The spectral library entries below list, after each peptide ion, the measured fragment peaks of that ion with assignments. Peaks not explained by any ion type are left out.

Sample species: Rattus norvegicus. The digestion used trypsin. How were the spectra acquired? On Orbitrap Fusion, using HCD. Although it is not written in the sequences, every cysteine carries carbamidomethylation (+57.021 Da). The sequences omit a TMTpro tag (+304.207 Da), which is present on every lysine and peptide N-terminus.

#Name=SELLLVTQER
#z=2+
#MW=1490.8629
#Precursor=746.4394
# Mass|Rel. Int.|label
175.119|1000|y1
305.215|613|tag ion
860.541|540|b5
634.373|531|b3
971.588|363|y8
521.289|348|b2
392.247|219|b1
158.093|216|y1-NH3
959.609|214|b6
533.268|172|y4
How sure: 99%

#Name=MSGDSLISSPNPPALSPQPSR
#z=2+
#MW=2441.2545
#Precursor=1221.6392
# Mass|Rel. Int.|label
695.334|1000|b4
1049.572|962|y10
436.254|852|b1
895.449|761|b6
1260.666|590|y12
584.314|564|y5
175.119|534|y1
1435.734|519|y14+i
1008.534|518|b7
782.366|481|b5
305.214|456|tag ion
671.345|435|y6
408.259|392|a1
523.286|336|b2
1434.731|305|y14
359.203|301|y3
342.177|295|y3-NH3
1032.547|280|y10-NH3
867.454|269|a6
1348.700|241|y13+i
466.265|202|PPALS internal
1347.696|180|y13
952.517|167|y9
How sure: 99%